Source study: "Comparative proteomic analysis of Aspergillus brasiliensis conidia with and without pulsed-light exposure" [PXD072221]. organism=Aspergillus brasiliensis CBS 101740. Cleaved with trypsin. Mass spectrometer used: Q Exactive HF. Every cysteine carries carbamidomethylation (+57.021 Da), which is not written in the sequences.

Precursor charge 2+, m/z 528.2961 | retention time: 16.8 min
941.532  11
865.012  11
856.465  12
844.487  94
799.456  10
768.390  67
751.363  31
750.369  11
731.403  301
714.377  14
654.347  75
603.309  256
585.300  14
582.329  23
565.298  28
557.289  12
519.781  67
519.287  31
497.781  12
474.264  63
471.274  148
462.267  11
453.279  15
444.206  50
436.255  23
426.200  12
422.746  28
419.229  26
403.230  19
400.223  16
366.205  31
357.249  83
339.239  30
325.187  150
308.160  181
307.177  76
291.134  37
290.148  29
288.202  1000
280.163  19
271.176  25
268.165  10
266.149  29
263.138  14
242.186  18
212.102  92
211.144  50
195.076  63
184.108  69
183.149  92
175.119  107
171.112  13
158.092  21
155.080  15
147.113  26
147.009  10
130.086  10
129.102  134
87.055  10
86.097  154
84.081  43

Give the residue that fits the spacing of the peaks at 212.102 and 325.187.
The gap equals 113.085 and corresponds to leucine or isoleucine (L/I), which has a residue mass of 113.084.

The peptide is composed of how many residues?
Peptide length = 9 residues.

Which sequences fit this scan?
#1 NPLKEADIR [almost certain, 99%]

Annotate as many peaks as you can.
y2 288.202
y6 731.403
y5 603.309
b3-NH3 308.160
imm. L/I 86.097
b3 325.187
y8^2 471.274
y1 175.119
y7 844.487
b2 212.102
int. PL-CO 183.149
b3-H2O 307.177
int. PLKEAD 654.347
a2 184.108
b7 768.390
precursor-NH3^2 519.781
y4 474.264
b2-NH3 195.076
int. PL 211.144
int. KEAD 444.206
imm. K-NH3 84.081
precursor-H2O^2 519.287
y6^2 366.205
b7-NH3 751.363
int. PLK 339.239
b5-NH3 565.298
y7^2 422.746
y2-NH3 271.176
b4-NH3 436.255
b5 582.329
y1-NH3 158.092
y3 403.230
int. LK 242.186
b4 453.279
y5-H2O 585.300
y6-NH3 714.377
y8 941.532
b7-H2O 750.369
y8-H2O^2 462.267
a1 87.055